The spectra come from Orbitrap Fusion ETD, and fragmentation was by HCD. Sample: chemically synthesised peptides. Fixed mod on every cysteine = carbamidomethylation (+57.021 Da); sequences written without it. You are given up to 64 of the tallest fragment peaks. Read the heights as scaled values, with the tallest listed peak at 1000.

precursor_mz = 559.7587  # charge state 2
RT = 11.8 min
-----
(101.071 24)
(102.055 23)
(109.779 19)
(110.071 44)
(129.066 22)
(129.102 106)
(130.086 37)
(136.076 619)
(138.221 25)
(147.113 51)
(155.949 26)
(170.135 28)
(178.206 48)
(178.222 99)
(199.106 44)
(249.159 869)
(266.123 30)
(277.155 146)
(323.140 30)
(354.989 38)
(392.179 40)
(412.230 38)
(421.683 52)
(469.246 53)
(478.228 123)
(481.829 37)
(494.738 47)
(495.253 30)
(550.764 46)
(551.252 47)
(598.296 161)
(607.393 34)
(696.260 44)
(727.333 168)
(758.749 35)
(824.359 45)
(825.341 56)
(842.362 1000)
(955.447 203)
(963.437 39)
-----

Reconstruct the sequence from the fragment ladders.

The precursor is at m/z 559.7587, its charge is 2+, and its neutral mass is 1117.503 Da.

y series, C-terminal residue first, counted from water plus a proton (19.018):
y1 147.113: +128.095 = K
y3 412.230: +265.117 = a gap that fits H + Q (order open)
y4 469.246: +57.016 = G
y5 598.296: +129.050 = E
y6 727.333: +129.037 = E
y7 842.362: +115.029 = D
y8 955.447: +113.085 = L/I
The gap from the last y ion to the whole peptide (MH+) is 163.06, which corresponds to Y

b series, read from the N-terminus, starting from a proton (1.007):
b2 277.155: +276.148 = a gap that fits L/I + Y (order open)
b3 392.179: +115.024 = D

Together the steps give YLDEEG[gap 265.117]K, with each open stretch written as its mass. L = Leu or Ile.

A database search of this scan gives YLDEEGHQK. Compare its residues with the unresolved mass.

The gap of 265.117 is HQ, calculated 265.117.
Its calculated mass is 1117.504 Da, and the precursor gives 1117.503.

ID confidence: 99%
Interpreted peaks: 842.362 = y7, 249.159 = a2, 136.076 = Imm-Y, 955.447 = y8, 727.333 = y6, 598.296 = y5, 277.155 = b2, 478.228 = y8^2, 129.102 = y1-18, 825.341 = y7-17, 469.246 = y4, 421.683 = y7^2, 147.113 = y1, 551.252 = parent-17^2, 550.764 = parent-18^2, 824.359 = y7-18, 110.071 = Imm-H, 392.179 = b3, 412.230 = y3, 130.086 = y1-17, 266.123 = internal HQ, 323.140 = internal GHQ, 101.071 = Imm-Q, 102.055 = Imm-E